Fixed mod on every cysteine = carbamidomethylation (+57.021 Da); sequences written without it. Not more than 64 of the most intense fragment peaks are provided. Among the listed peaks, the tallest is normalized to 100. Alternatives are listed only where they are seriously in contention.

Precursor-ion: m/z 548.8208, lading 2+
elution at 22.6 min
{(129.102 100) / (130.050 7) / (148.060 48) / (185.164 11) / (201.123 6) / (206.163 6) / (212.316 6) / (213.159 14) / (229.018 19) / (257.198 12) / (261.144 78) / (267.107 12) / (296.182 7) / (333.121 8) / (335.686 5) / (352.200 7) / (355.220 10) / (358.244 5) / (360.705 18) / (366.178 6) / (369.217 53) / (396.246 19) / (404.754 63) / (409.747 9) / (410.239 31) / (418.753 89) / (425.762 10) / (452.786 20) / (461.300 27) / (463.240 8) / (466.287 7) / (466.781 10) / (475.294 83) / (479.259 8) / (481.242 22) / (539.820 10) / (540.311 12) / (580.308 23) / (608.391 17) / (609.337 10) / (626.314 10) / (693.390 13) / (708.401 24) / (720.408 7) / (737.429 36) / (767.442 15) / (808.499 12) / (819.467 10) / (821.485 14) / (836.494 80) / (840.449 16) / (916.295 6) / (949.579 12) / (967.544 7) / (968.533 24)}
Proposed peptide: KKTLHEVLE (prob. 99%)
Molecular formula: C49H85N13O15
Calculated mass: 1095.6288 Da
Precursor error: -1.6 ppm
Bond coverage: 8 of 8
Protein match: Maturin (MTURN, Q8N3F0)
Taxon: Homo sapiens
Precursor neutral mass: 1095.627 Da
Labelled peaks:
y1	148.060
y2	261.144
y5	626.314
y7	840.449
y8	968.533
b2	257.198
b3	358.244
b5	608.391
b6	737.429
b6++	369.217
b7	836.494
b7++	418.753
b8	949.579
b8++	475.294
y1-H2O	130.050
b5-NH3++	296.182
b6-NH3	720.408
b6-NH3++	360.705
b7-NH3	819.467
b7-H2O++	409.747
b7-NH3++	410.239
b8-H2O++	466.287
b8-NH3++	466.781
a7	808.499
precursor-H2O++	539.820
precursor-NH3++	540.311
int. VL-CO	185.164
int. VL	213.159
int. HE	267.107
int. TLH	352.200
int. HEV	366.178
int. LHEV	479.259
int. TLHE	481.242

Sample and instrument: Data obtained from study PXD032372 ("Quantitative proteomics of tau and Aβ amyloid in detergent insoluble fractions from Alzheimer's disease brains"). This one is from Homo sapiens. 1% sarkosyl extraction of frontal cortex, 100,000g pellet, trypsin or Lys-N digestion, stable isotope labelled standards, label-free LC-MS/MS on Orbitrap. Recorded for this sample: material: frontal cortex; clinical group: Alzheimer's disease. Proteins were proteolysed with Lys-N. The peptide ions were fragmented by HCD; the mass spectrometer was Orbitrap Eclipse.